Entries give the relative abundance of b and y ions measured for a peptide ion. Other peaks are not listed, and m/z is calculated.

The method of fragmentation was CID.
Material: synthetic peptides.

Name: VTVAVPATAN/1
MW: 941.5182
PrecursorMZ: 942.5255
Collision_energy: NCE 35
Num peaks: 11
305.146 1 y3
371.229 2 b4
470.297 9 b5
473.235 100 y5
572.304 8 y6
638.387 4 b7
643.341 5 y7
739.435 9 b8
742.409 2 y8
810.472 37 b9
843.457 1 y9

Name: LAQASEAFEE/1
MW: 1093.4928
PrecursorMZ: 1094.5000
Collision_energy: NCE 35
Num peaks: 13
384.224 1 b4
424.171 1 y3
471.256 3 b5
495.209 3 y4
600.299 9 b6
624.251 4 y5
671.336 29 b7
711.283 9 y6
782.320 10 y7
818.404 62 b8
910.379 13 y8
947.447 100 b9
981.416 1 y9

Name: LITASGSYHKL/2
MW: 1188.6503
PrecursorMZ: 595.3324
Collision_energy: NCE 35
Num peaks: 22
227.175 9 b2
260.197 9 y2
328.223 7 b3
396.206 4 y7 2+
397.256 9 y3
399.260 2 b4
431.725 3 y8 2+
482.248 71 y9 2+
486.292 6 b5
529.785 100 b10 2+
538.790 30 y10 2+
543.314 6 b6
560.319 11 y4
630.346 2 b7
647.351 5 y5
704.373 16 y6
791.405 26 y7
793.409 4 b8
862.442 16 y8
930.468 19 b9
963.489 52 y9
1058.563 2 b10

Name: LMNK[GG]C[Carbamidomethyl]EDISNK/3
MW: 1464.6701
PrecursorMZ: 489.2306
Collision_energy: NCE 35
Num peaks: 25
231.140 1 y4 2+
245.132 14 b2
261.156 3 y2
301.160 4 b4 2+
348.188 28 y3
353.174 1 y6 2+
359.175 4 b3
381.175 8 b5 2+
433.190 16 y7 2+
445.697 27 b6 2+
461.272 27 y4
503.210 14 b7 2+
554.259 16 y8 2+
559.752 7 b8 2+
576.299 44 y5
601.313 9 b4
603.268 6 b9 2+
611.280 100 y9 2+
660.290 3 b10 2+
676.800 51 y10 2+
705.341 22 y6
761.343 8 b5
865.372 4 y7
890.386 2 b6
1005.413 2 b7

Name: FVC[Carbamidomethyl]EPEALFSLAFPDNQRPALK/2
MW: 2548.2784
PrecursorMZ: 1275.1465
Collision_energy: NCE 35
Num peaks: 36
407.175 1 b3
428.287 3 y4
536.217 1 b4
584.388 2 y5
628.841 2 y11 2+
712.446 4 y6
762.313 2 b6
802.433 1 y14 2+
826.489 32 y7
833.350 3 b7
858.975 2 y15 2+
894.494 5 y16 2+
941.516 5 y8
946.434 8 b8
959.015 1 y17 2+
1007.541 33 y18 2+
1038.569 100 y9
1061.507 1 b18 2+
1072.063 5 y19 2+
1093.502 9 b9
1145.552 3 b20 2+
1152.078 16 y20 2+
1180.534 4 b10
1185.637 42 y10
1201.612 2 y21 2+
1202.094 2 b21 2+
1256.675 38 y11
1293.618 2 b11
1364.656 12 b12
1369.759 11 y12
1456.791 25 y13
1511.724 11 b13
1603.859 25 y14
1716.943 8 y15
1723.804 2 b15
1787.980 7 y16

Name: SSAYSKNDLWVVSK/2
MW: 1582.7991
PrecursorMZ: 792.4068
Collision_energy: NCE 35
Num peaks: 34
234.145 19 y2
246.108 6 b3
333.213 49 y3
409.172 6 b4
423.740 2 y7 2+
432.282 31 y4
480.761 1 y8 2+
483.730 4 b9 2+
496.204 7 b5
544.809 11 y9 2+
576.770 15 b10 2+
588.325 20 y10 2+
618.361 41 y5
624.299 9 b6
626.304 17 b11 2+
669.856 57 y11 2+
675.838 6 b12 2+
705.375 54 y12 2+
719.354 7 b13 2+
731.445 45 y6
738.342 15 b7
748.891 6 y13 2+
846.472 22 y7
853.369 38 b8
960.515 100 y8
966.453 40 b9
1088.610 47 y9
1152.532 38 b10
1175.642 80 y10
1251.600 55 b11
1338.705 9 y11
1350.669 68 b12
1409.742 7 y12
1437.701 8 b13

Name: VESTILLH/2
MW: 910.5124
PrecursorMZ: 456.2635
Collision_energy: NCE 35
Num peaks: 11
156.077 3 y1
229.118 45 b2
269.161 3 y2
316.150 4 b3
382.245 11 y3
417.198 1 b4
495.329 7 y4
530.282 3 b5
596.377 8 y5
683.409 100 y6
812.451 5 y7